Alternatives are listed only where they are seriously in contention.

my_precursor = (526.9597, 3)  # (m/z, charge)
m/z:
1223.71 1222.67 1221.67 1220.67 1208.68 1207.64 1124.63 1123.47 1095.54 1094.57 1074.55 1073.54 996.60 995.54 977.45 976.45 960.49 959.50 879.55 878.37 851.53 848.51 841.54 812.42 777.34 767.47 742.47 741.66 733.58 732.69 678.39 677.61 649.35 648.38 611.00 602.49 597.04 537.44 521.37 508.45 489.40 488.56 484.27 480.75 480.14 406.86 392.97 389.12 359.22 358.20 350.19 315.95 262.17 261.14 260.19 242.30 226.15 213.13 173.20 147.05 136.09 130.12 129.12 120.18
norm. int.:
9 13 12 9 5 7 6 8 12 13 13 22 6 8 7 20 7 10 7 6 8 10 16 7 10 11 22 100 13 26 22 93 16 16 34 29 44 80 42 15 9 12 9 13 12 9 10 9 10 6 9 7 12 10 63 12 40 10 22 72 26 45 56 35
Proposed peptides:
* PQTSREIFNFVLK, probability 0.99
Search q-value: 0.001; Source protein: DNA-dependent protein kinase catalytic subunit (PRKDC, P78527); Species: Homo sapiens; Specificity: one end was not made by the enzyme
Fragment ions: Imm-F = 120.18, y1-H2O+ = 129.12, y1+ = 147.05, b2+ = 226.15, y2+ = 260.19, b6++ = 350.19, y3+ = 359.22, b7++ = 406.86, b8++ = 480.75, precursor-H2O+++ = 521.37, b9++ = 537.44, b10++ = 611.00, y11++ = 677.61, y12++ = 741.66, y6+ = 767.47, b7+ = 812.42, b8+ = 959.50, b8+ isotope = 960.49, b9+ = 1073.54, b9+ isotope = 1074.55, b10+ = 1220.67

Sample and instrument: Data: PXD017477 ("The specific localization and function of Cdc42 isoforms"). The sample analysed here came from Homo sapiens. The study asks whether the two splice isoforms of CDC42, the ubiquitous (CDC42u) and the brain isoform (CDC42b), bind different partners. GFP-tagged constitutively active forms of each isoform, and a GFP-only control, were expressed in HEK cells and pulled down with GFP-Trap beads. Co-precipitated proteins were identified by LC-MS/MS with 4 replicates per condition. The sample: strain: HEK; material: cell lysate; extract: GFP-Trap immunoprecipitation, on-bead trypsin/LysC digest; time: 2 days after transfection. The peptides come from proteins digested with trypsin. Instrument: Orbitrap Fusion (fragmentation by HCD). MS2 resolution: low (0.5 m/z tolerance).